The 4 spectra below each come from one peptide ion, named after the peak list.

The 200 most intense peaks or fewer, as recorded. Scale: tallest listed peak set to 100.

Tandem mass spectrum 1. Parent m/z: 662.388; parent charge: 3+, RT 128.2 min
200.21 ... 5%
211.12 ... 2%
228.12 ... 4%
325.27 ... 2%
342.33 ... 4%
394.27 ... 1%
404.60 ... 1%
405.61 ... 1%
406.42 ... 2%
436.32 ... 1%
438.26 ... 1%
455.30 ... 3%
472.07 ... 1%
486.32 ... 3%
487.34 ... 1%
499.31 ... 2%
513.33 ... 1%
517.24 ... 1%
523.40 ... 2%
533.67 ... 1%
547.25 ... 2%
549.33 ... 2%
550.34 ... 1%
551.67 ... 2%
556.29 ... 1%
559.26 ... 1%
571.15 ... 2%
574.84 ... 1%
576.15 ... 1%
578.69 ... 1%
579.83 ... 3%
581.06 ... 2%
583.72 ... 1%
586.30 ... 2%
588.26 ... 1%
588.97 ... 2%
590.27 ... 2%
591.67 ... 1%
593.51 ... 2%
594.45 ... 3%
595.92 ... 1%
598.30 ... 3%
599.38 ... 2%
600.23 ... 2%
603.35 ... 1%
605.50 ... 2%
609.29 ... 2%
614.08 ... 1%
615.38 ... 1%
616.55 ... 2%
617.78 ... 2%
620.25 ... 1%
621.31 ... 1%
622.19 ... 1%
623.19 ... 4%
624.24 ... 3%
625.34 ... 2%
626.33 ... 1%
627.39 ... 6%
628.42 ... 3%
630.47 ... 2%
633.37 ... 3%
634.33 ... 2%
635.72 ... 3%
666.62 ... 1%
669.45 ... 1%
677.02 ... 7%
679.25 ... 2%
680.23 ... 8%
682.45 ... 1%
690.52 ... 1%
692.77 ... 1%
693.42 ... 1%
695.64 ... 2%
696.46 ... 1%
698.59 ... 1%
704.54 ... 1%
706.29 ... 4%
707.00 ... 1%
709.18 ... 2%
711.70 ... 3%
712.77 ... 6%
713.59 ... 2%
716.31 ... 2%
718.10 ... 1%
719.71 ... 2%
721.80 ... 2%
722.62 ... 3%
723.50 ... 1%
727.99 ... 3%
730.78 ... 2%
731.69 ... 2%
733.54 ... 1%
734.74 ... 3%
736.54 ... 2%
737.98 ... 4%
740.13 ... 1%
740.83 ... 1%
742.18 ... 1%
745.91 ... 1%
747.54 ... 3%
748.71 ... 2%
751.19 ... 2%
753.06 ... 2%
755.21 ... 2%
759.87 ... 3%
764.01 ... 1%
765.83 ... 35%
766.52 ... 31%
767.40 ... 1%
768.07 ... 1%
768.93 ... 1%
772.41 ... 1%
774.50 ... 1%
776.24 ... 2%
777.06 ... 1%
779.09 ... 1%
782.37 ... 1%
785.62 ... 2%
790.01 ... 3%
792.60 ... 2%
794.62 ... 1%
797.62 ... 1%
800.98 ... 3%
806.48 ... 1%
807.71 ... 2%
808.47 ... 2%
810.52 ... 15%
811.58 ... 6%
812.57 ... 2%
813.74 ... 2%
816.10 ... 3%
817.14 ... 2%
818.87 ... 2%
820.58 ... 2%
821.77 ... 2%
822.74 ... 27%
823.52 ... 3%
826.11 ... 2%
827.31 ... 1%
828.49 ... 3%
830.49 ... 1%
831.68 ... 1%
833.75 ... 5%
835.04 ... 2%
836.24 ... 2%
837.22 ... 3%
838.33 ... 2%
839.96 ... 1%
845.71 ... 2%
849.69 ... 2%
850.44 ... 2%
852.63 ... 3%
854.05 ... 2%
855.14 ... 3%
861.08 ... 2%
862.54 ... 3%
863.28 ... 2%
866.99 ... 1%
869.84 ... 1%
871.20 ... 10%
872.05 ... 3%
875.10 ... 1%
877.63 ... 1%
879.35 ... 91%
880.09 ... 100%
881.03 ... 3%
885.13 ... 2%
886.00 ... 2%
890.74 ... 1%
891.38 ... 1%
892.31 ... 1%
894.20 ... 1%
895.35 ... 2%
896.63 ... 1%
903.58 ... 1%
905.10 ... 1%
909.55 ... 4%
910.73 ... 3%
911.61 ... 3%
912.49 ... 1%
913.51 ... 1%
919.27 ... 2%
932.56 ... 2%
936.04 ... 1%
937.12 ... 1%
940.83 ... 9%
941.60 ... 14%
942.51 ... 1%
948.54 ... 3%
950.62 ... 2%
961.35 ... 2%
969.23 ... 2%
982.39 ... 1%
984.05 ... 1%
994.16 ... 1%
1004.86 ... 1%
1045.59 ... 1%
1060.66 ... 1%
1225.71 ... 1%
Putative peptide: NINIGDISIK[+8.0142]VPNLPSFK[+8.0142], probability 99%
Cleavages seen: 8 of 17; Source protein: AP-3 complex subunit sigma-1 (AP3S1, Q92572); Observed mass: 1984.142 Da
Explained peaks:
486.32,y4
810.52,y7
909.55,y8
765.83,y14^2
822.74,y15^2
879.35,y16^2
228.12,b2
342.33,b3
627.39,b6
940.83,b9
200.21,a2
487.34,y4+i
628.42,b6+i
811.58,y7+i

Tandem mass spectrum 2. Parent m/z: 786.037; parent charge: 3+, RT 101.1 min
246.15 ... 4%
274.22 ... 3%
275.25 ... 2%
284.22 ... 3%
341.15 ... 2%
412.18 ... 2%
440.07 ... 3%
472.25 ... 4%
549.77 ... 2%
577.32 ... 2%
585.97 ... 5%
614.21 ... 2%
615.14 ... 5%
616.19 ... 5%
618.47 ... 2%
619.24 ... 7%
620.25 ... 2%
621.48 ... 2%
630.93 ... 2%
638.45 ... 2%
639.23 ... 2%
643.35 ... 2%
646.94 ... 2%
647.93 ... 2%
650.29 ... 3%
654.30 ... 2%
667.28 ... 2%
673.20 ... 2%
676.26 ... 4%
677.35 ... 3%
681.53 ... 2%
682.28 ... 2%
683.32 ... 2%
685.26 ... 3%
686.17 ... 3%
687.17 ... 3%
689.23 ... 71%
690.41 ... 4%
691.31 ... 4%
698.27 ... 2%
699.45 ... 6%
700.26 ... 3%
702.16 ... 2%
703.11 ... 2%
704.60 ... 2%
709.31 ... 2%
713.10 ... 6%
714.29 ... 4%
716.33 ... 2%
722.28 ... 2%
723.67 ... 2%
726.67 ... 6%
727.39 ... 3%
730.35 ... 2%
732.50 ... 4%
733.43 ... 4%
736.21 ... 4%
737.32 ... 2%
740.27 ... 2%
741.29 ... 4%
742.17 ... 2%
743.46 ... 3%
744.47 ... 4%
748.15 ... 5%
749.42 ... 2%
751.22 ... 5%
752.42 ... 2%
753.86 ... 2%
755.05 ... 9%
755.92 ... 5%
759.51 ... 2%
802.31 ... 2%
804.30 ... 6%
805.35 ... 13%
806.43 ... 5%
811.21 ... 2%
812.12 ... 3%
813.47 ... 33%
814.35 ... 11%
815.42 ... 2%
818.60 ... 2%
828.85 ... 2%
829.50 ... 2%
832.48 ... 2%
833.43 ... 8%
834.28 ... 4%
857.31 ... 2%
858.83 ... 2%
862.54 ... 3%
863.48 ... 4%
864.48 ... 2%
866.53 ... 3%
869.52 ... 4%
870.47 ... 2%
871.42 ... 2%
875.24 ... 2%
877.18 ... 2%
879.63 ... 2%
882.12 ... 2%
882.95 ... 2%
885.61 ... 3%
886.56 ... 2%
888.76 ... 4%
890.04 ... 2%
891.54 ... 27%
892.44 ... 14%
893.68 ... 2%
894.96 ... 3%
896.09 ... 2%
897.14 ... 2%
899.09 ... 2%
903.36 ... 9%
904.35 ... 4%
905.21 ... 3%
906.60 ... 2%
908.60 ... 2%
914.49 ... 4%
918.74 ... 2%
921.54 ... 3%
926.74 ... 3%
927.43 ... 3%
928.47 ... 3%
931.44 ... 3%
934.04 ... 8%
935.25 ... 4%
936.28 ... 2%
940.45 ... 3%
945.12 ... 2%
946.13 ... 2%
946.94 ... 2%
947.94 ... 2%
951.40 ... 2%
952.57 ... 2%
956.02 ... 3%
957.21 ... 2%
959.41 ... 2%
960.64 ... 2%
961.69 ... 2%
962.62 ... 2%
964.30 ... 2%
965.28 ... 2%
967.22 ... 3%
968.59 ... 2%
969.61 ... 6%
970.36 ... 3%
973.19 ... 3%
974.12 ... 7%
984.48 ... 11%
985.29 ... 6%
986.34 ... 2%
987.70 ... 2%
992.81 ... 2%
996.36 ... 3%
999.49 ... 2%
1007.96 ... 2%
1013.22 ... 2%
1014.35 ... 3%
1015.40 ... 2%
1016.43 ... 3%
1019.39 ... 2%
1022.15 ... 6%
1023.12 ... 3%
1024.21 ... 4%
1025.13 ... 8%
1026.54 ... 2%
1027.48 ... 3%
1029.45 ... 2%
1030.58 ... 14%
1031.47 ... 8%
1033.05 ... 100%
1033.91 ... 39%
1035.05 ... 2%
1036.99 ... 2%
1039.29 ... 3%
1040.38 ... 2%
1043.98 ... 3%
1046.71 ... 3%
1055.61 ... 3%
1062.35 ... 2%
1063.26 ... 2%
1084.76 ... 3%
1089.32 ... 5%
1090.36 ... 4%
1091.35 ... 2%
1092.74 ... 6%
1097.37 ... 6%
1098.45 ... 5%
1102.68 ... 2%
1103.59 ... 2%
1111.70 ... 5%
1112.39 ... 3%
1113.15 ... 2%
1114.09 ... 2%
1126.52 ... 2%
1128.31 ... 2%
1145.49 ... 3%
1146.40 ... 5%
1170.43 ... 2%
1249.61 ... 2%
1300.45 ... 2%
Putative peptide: QYPWGVVQVENENHC[+57.0215]DFVK[+8.0142], probability 99%
Cleavages seen: 6 of 18; Observed mass: 2355.089 Da
Explained peaks:
676.26,y5
927.43,y7
1170.43,y9
891.54,y15^2
984.48,y16^2
1033.05,y17^2
689.23,y17^3
755.05,y12-18^2
813.47,y6 or y13^2

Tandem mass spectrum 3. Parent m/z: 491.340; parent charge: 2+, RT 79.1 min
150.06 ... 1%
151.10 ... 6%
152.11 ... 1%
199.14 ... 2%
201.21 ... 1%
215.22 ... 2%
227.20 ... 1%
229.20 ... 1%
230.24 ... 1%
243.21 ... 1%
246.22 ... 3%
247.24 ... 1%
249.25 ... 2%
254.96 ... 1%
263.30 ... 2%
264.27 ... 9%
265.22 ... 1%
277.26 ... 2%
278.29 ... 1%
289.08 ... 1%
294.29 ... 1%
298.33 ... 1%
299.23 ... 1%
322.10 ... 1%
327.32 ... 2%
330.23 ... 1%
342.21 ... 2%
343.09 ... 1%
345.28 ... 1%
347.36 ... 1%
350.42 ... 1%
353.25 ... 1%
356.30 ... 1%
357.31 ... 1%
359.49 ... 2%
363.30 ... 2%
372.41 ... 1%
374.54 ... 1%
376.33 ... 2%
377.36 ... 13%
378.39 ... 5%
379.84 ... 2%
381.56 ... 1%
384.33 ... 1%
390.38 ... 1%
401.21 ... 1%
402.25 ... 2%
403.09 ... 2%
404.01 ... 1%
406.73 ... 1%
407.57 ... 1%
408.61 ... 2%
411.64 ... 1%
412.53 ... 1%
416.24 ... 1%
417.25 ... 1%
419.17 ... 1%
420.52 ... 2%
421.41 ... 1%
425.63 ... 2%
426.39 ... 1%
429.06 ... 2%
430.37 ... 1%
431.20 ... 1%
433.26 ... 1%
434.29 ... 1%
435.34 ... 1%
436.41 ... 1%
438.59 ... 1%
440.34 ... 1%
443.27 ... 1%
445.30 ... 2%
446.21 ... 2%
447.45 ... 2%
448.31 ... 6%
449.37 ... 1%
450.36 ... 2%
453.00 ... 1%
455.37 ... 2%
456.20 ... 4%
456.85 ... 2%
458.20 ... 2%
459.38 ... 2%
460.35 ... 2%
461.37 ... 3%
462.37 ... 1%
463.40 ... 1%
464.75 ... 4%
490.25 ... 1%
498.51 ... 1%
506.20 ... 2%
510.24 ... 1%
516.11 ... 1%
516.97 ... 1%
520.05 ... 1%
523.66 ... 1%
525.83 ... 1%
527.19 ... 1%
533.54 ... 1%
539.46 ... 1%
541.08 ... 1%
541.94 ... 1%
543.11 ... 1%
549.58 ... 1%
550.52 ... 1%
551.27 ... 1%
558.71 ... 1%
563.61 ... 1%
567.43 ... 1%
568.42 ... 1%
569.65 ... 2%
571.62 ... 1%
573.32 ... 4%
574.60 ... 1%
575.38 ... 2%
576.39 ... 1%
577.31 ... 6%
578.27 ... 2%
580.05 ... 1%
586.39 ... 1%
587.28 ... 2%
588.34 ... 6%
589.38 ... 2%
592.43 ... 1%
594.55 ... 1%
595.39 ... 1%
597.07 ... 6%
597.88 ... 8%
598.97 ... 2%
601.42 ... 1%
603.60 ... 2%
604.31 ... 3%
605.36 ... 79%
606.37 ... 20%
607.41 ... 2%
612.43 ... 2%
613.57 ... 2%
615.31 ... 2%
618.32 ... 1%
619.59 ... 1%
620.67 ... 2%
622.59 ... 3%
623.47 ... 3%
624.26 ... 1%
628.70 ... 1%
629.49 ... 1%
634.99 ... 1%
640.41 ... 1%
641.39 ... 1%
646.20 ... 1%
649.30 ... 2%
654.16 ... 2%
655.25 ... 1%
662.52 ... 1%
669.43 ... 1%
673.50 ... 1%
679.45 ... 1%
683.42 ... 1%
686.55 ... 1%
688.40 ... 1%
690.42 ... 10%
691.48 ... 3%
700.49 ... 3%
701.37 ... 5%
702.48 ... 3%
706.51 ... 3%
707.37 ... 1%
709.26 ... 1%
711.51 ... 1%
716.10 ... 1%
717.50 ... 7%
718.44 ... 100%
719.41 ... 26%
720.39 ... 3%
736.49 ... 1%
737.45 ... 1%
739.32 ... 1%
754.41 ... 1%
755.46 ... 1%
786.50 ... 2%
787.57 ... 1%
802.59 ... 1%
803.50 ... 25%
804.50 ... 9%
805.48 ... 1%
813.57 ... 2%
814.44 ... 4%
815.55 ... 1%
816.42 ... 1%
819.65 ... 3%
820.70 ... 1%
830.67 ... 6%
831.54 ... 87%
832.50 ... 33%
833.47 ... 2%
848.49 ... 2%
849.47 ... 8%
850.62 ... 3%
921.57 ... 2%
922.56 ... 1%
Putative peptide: R[+6.0201]LSLELLK[+4.0251], probability 99%
Cleavages seen: 5 of 7; Source protein: Serine/threonine-protein kinase mTOR (MTOR, P42345); Observed mass: 980.665 Da
Explained peaks:
151.10,y1
264.27,y2
377.36,y3
706.51,y6
819.65,y7
605.36,b5
718.44,b6
831.54,b7
246.22,y2-18
459.38,b4-17
588.34,b5-17
700.49,b6-18
701.37,b6-17
814.44,b7-17
448.31,a4
690.42,a6
803.50,a7
589.38,b5-17+i
606.37,b5+i
707.37,y6+i
719.41,b6+i
815.55,b7-17+i
820.70,y7+i
832.50,b7+i

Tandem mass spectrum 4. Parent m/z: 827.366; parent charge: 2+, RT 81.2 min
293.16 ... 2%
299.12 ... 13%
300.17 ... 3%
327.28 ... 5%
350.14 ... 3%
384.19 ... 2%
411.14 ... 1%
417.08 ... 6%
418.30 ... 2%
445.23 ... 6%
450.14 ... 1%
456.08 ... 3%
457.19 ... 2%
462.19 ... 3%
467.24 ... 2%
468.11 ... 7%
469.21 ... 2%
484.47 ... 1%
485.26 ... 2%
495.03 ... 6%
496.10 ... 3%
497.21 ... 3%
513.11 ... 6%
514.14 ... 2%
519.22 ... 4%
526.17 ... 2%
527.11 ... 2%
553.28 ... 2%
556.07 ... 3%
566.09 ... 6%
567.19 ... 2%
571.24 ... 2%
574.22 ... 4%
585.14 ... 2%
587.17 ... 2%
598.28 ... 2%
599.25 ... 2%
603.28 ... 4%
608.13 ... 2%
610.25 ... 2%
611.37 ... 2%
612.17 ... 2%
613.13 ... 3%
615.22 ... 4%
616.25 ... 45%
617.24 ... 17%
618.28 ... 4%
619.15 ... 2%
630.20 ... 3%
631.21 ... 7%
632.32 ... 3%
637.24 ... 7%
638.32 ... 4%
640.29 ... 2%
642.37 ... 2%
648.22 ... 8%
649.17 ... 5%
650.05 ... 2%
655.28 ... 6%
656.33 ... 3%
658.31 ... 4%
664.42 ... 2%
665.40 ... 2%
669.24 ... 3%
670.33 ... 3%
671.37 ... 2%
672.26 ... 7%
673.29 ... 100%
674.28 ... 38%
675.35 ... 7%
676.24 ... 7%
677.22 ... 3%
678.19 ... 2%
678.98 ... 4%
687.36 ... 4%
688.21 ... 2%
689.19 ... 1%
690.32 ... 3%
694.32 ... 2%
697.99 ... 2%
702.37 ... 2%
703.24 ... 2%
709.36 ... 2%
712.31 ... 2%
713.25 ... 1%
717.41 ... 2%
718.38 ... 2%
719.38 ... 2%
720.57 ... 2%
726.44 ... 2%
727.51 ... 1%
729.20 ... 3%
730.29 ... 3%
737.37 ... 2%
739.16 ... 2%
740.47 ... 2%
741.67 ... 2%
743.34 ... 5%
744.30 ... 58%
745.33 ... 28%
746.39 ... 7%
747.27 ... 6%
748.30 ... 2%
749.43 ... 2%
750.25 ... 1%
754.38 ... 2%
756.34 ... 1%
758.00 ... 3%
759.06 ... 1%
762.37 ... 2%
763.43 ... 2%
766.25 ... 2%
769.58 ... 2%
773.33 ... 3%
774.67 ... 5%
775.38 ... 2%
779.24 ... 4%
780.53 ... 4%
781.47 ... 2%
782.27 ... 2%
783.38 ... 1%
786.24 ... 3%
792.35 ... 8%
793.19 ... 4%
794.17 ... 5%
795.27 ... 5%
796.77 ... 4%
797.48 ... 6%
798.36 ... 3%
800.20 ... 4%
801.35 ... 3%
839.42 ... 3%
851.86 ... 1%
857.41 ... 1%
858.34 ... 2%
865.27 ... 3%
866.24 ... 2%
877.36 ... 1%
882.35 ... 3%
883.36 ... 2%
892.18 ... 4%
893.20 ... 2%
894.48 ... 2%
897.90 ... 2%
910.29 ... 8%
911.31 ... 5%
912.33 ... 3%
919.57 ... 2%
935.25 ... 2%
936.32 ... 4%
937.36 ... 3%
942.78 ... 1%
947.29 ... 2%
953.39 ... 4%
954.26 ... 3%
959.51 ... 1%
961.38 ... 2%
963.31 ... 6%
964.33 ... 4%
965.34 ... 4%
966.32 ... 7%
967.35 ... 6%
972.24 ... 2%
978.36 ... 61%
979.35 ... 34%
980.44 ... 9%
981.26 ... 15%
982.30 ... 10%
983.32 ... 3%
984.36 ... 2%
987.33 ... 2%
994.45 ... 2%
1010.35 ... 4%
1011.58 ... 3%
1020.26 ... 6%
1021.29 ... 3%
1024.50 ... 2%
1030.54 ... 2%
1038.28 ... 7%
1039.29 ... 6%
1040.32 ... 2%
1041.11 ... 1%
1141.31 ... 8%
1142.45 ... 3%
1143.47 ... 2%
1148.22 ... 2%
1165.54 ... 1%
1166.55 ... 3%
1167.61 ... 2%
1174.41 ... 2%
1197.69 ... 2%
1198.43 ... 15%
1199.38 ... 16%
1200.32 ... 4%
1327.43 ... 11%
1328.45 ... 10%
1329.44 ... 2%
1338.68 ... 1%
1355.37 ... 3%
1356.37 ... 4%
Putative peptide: YYEGYYAAGPGYGGR[+10.0083], probability 99%
Cleavages seen: 10 of 14; Source protein: Lipoma-preferred partner (LPP, Q93052); Observed mass: 1652.717 Da
Explained peaks:
462.19,y4
519.22,y5
616.25,y6
673.29,y7
744.30,y8
978.36,y10
1198.43,y12
1327.43,y13
456.08,b3
513.11,b4
676.24,b5
910.29,b7
981.26,b8
1038.28,b9
1355.37,b12
961.38,y10-17
963.31,b8-18
1020.26,b9-18
1174.41,b11-18
648.22,a5
299.12,y3 or a2
514.14,b4+i
617.24,y6+i
674.28,y7+i
677.22,b5+i
745.33,y8+i
911.31,b7+i
964.33,b8-18+i
979.35,y10+i
982.30,b8+i
1021.29,b9-18+i
1328.45,y13+i

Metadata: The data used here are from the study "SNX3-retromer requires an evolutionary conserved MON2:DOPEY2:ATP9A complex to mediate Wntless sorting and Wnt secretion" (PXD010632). This one is from Homo sapiens. Recorded for this sample: strain: RPE-1; material: cell lysate; extract: GFP nanotrap immunoprecipitation; silac channels: GFP (light), GFP-SNX3 (medium), GFP-SNX12 (heavy). Proteins were subjected to digestion with trypsin. The fragmentation method was CID, and the measurements were made on LTQ Orbitrap Velos. Fragment tolerance: 0.5 m/z.